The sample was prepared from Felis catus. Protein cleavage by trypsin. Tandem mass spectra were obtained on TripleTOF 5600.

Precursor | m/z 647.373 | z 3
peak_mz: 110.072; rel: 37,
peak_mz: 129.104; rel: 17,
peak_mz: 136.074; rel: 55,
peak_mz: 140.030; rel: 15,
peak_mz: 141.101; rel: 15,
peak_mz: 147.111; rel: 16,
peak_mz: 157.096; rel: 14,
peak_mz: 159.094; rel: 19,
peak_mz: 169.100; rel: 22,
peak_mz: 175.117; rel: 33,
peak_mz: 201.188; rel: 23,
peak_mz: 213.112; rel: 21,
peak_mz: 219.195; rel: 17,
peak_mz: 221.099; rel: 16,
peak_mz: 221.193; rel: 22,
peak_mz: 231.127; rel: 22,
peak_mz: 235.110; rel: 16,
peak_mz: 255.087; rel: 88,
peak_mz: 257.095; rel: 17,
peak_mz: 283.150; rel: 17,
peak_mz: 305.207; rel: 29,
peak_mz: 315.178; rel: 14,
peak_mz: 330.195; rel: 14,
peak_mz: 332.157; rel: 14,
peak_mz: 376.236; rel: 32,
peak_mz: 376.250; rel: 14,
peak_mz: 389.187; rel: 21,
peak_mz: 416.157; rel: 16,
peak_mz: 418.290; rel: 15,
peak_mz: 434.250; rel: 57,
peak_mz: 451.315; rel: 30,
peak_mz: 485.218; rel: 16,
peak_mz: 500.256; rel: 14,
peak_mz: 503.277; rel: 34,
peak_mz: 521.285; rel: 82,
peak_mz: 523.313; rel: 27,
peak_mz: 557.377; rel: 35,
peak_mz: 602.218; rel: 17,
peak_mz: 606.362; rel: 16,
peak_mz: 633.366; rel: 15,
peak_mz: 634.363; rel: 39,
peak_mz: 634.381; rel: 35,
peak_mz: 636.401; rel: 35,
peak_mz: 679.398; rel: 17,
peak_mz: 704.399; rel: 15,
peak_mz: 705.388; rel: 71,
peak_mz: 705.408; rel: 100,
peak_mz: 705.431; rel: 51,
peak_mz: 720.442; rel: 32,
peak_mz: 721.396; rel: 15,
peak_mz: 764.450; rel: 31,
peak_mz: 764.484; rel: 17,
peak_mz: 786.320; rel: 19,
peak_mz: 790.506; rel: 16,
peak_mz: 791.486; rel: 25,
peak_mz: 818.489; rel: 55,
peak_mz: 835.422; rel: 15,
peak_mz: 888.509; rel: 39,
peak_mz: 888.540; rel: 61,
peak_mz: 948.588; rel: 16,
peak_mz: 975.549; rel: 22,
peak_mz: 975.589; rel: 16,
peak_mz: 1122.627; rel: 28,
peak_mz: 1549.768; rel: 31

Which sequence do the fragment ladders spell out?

The precursor's neutral mass is 1939.097 Da, given m/z 647.373 and charge 3+.

With water plus a proton (19.018) as the starting point, the y ladder from the C-terminus reads:
y1 175.117: +156.099 = R
y? 557.377: +382.260 = a gap, not read here
y? 720.442: +163.065 = Y
y? 791.486: +71.044 = A
y? 888.540: +97.054 = P
y? 1122.627: +234.087 = a mass that would fit A + Y, or F + S, or M(+15.99) + S
Step from the final y ion to the whole peptide (MH+): 817.48 = a gap, not read here

b series, read from the N-terminus, beginning at a proton (1.007):
b1 434.250: +433.243 = E with the terminal +304.21
b2 521.285: +87.035 = S
b3 634.363: +113.078 = L/I
b4 705.408: +71.045 = A
b5 818.489: +113.081 = L/I

So far the sequence reads (+304.21)-ESLAL<gap 234.087>PAY<gap 382.260>R, with masses in place of the unread parts. L is written for L/I.

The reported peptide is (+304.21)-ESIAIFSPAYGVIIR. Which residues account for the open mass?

234.087 = FS (calculated 234.100)
382.260 = GVII (calculated 382.258)
Its calculated mass is 1939.109 Da, and the precursor gives 1939.097.

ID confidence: firm, 99%
Matched peaks: y1 (175.117) | y5 (557.377) | y6 (720.442) | y7 (791.486) | y8 (888.540) | y9 (975.549) | y10 (1122.627) | b1 (434.250) | b2 (521.285) | b3 (634.363) | b4 (705.408) | b5 (818.489) | b2-H2O (503.277) | internal FSP (332.157) | Y immonium (136.074)